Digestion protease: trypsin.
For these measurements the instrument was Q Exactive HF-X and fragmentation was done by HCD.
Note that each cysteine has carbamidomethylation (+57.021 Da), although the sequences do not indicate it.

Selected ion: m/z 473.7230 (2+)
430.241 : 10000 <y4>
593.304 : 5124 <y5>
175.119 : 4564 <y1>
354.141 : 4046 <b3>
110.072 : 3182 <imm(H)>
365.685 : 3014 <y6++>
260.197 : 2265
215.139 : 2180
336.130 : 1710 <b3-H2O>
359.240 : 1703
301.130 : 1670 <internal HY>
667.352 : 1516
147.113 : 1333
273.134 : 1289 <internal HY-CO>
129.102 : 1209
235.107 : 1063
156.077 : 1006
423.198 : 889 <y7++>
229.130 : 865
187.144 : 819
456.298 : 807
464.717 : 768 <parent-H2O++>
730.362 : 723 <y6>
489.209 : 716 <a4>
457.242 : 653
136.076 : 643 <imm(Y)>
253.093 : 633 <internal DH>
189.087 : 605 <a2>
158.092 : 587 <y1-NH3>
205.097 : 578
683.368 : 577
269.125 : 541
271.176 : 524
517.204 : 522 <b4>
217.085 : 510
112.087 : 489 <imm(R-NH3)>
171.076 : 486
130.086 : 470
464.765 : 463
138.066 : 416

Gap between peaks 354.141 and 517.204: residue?
The difference is 163.063, which corresponds to tyrosine (Y), residue mass 163.063.

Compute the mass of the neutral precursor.
From (m/z − 1.00728) × 2 we get 945.431 Da.

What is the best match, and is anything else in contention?
* TDHYPTGR (0.99)

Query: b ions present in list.
b3 and b4.

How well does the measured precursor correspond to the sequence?
Calculated m/z: 473.7225; error: +1.1 ppm.